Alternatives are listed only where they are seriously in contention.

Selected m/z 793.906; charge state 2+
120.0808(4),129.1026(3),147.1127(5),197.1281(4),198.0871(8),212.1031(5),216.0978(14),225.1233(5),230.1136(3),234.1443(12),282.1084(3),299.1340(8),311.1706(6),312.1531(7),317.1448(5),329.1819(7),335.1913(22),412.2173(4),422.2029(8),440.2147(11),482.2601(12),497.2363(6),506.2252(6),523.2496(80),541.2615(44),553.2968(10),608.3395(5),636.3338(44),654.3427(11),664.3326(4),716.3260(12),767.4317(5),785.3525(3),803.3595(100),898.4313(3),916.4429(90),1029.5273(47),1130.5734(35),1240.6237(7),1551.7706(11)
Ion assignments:
- y1, 147.11
- y2, 234.14
- y3, 335.19
- y4, 482.26
- y5, 553.30
- y6, 716.33
- y7, 803.36
- y8, 916.44
- y9, 1029.53
- y10, 1130.57
- b3, 329.18
- y1-H2O, 129.10
- y7-H2O, 785.35
- y8-H2O, 898.43
- y11-H2O, 1240.62
- y12-H2O++, 664.33
- b2-NH3, 225.12
- b3-H2O, 311.17
- b3-NH3, 312.15
- b4-NH3, 440.21
- b5-NH3, 541.26
- b6-NH3, 654.34
- b7-NH3, 767.43
- internal SQ-H2O, 198.09
- internal QT-H2O, 212.10
- internal SQ, 216.10
- internal QT, 230.11
- internal SQT-H2O, 299.13
- internal SQT, 317.14
- imm F, 120.08
Best hit: QLSQTLISM[+31.9898]AFTSK
Certainty: probable, 90%
Modified residues: dioxidation on M9
Formula: C68H115N17O24S
Cleavages seen: 11 of 13
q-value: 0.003
Measured neutral mass: 1585.797 Da
Stretches of unproven order: Q1-S3

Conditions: Organism(s): Arabidopsis thaliana. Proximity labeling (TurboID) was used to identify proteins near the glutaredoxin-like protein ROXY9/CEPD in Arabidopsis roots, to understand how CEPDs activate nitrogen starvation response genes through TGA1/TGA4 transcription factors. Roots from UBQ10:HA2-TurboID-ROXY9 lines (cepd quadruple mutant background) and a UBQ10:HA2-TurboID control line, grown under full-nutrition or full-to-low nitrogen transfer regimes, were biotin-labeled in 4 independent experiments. Sample details: strain: Col-0; material: root; treatment: biotin 150 µM, 1 h; extract: streptavidin pull-down of biotinylated proteins. Cleaved with trypsin. Analysis was carried out on Q Exactive HF. Fragments with a clear isotope pattern were recalculated as singly charged ions.